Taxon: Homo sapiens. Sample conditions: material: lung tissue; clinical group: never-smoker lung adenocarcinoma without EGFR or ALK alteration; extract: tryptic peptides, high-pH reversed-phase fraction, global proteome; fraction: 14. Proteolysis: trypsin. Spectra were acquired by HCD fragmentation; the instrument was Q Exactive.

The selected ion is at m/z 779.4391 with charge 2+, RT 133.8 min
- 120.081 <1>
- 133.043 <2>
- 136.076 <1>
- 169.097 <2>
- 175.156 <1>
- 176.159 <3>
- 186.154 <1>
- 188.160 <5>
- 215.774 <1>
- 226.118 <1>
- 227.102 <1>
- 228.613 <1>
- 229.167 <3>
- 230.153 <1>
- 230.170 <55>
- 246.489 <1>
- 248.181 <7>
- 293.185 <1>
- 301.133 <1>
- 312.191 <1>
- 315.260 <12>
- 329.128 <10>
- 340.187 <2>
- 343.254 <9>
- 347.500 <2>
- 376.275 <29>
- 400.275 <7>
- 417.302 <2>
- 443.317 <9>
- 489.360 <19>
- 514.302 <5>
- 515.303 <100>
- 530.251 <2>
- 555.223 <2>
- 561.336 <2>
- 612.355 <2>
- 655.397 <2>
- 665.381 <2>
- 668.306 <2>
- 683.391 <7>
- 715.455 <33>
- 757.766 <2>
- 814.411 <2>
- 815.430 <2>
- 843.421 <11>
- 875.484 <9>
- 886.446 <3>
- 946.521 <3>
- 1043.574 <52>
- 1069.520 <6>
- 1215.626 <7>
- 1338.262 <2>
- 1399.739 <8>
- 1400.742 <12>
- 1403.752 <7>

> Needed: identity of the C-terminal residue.
It is lysine (K).

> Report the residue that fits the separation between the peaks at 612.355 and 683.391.
Gap 71.036: alanine (A), residue mass 71.037.

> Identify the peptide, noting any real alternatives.
[TMT6plex]-LGDPAC[Carbamidomethyl]PEIK[TMT6plex] 99%

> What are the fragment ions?
133.04 is immonium C(cam) | 169.10 is int(PA) | 227.10 is int(PE) | 230.17 is cleaved tag | 315.26 is a1 | 329.13 is int(PAC[Carbamidomethyl]) | 340.19 is int(PEI) | 343.25 is b1 | 376.28 is y1 | 400.28 is b2 | 489.36 is y2 | 515.30 is b3 | 555.22 is int(PAC[Carbamidomethyl]PE) | 612.36 is b4 | 655.40 is a5 | 665.38 is b5-H2O | 668.31 is int(PAC[Carbamidomethyl]PEI) | 683.39 is b5 | 715.46 is y4 | 815.43 is a6 | 843.42 is b6 | 875.48 is y5 | 946.52 is y6 | 1043.57 is y7 | 1069.52 is b8 | 1215.63 is y9

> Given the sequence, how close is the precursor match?
Calculated m/z: 779.4392; error: -0.1 ppm.

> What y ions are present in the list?
y1, y2, y4, y5, y6, y7 and y9.